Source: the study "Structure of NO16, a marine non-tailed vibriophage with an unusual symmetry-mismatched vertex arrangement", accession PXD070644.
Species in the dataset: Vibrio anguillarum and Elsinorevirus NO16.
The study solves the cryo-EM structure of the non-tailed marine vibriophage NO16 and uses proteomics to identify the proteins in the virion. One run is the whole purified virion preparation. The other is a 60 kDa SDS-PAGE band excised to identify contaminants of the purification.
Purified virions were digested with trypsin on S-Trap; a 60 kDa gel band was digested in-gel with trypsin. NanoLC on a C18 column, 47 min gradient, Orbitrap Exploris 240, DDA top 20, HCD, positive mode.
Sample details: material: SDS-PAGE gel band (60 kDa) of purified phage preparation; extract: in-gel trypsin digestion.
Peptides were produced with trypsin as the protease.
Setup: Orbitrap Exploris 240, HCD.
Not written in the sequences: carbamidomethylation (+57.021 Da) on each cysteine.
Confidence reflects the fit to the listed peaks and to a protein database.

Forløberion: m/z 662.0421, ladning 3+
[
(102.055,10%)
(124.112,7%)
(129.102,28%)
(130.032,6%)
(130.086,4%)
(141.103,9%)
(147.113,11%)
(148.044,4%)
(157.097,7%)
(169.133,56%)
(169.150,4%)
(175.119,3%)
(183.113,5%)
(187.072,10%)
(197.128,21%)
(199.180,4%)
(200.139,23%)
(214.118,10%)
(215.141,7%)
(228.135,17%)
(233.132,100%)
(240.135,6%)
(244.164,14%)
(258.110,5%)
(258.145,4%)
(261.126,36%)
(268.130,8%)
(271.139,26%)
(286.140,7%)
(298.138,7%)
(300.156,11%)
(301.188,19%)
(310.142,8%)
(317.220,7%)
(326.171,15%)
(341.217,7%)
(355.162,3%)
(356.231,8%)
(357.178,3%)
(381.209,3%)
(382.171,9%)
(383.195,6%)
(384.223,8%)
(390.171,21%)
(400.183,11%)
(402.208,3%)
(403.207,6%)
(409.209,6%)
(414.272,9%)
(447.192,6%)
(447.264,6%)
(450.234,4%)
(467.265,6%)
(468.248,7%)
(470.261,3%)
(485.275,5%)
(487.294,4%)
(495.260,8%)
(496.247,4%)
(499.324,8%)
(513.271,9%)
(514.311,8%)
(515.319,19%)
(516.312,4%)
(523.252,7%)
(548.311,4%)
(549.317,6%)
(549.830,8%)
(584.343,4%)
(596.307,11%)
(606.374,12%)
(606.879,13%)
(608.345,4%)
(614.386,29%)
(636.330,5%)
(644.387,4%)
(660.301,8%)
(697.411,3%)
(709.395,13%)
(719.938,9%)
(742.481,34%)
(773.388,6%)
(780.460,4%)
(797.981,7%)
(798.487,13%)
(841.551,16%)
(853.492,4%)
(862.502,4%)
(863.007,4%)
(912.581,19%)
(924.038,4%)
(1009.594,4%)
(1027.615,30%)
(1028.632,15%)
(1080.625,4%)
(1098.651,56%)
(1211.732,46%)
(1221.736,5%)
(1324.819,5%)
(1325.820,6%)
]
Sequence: M[Oxidation]LEGVNILADAVKVTLGPK - confident, 99%
Formula: C88H154N22O27S
Precursor error: -1.5 ppm
Explained intensity: 71%
Backbone bonds with an ion: 17 of 18
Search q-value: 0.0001
From protein: Chaperonin GroEL (groL, A0ABD4KMS5)
Species: Vibrio anguillarum
Residues whose order the peaks leave open: M1-L2
Ion assignments:
mz,ion
233.132,a2
1098.651,y11
1211.732,y12
261.126,b2
742.481,y7
1027.615,y10
614.386,y6
129.102,y1-H2O
271.139,internal GVN
200.139,internal NI-CO
197.128,b2-CH4SO
390.171,b3
912.581,y9
515.319,y5
301.188,y3
228.135,internal NI
841.551,y8
326.171,b3-CH4SO
244.164,y2
606.879,y12^2 isotope
606.374,y12^2
300.156,internal LEG
596.307,b6-CH4SO
400.183,internal EGVN
147.113,y1
102.055,imm E
214.118,internal VN
187.072,internal EG
414.272,y4
719.938,y14^2
268.130,internal EGV-H2O
549.830,y11^2
660.301,b6
384.223,internal GVNI
514.311,y10^2
157.097,internal GV
286.140,internal EGV
215.141,internal TL
797.981,y16^2
341.217,internal NIL
773.388,b7
1325.820,y13 isotope
383.195,b4-CH4SO
447.192,b4
258.110,internal ADA
1324.819,y13
130.086,y1-NH3
863.007,y17^2 isotope
853.492,y17-H2O^2
1009.594,y10-H2O
862.502,y17^2
357.178,internal ADAV